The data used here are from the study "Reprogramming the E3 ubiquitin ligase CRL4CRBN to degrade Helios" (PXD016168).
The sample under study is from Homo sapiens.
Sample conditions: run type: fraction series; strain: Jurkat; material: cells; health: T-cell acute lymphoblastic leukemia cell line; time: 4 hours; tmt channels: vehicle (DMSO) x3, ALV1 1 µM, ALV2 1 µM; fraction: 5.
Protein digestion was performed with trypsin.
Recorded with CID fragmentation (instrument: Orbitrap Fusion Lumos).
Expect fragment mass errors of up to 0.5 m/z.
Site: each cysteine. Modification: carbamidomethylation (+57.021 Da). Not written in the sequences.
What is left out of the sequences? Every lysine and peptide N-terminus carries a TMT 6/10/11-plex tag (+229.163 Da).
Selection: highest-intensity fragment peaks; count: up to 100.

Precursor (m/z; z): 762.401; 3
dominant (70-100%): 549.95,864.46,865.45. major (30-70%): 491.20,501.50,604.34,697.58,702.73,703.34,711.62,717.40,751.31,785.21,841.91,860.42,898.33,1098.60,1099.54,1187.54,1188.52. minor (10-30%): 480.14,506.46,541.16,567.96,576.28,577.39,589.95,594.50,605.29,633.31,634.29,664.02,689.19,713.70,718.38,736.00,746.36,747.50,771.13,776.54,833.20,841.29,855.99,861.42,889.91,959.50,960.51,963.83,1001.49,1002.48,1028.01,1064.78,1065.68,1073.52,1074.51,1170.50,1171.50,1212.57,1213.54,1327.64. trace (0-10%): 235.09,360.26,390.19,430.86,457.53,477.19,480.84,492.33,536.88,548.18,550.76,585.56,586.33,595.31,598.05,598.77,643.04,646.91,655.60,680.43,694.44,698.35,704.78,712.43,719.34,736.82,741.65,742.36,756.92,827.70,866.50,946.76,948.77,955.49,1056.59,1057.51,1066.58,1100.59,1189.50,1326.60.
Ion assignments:
m/z 360.26: y3
m/z 390.19: b1
m/z 477.19: b2
m/z 491.20: y4
m/z 492.33: y4 M+1
m/z 501.50: y8++
m/z 549.95: y9++
m/z 576.28: b3
m/z 586.33: y5-H2O
m/z 594.50: b9++
m/z 604.34: y5
m/z 605.29: y5 M+1
m/z 633.31: b4
m/z 634.29: b4 M+1
m/z 643.04: b10++
m/z 664.02: y11++
m/z 711.62: b11++
m/z 713.70: y12++
m/z 717.40: y6
m/z 718.38: y6 M+1
m/z 746.36: b5
m/z 785.21: b12++
m/z 841.91: b13++
m/z 860.42: b6
m/z 861.42: b6 M+1
m/z 864.46: y7
m/z 898.33: b14++
m/z 948.77: y17++
m/z 959.50: b7
m/z 960.51: b7 M+1
m/z 963.83: b15++
m/z 1001.49: y8
m/z 1002.48: y8 M+1
m/z 1028.01: b16++
m/z 1073.52: b8
m/z 1098.60: y9
m/z 1187.54: b9
m/z 1212.57: y10
m/z 1326.60: y11
Potential peptides:
1. CSVGLNVNNPHFLIMQGR | almost certain
Modifications: only the fixed ones
Chemical formula: C96[13C]4H162N29[15N]O27S2
Matched intensity: 54%
Backbone bonds with an ion: 16 of 17
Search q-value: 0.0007
From protein: Structural maintenance of chromosomes protein 2 (SMC2, O95347)
Organism: Homo sapiens
Observed mass: 2284.181 Da
Cleavage: one end was not made by the enzyme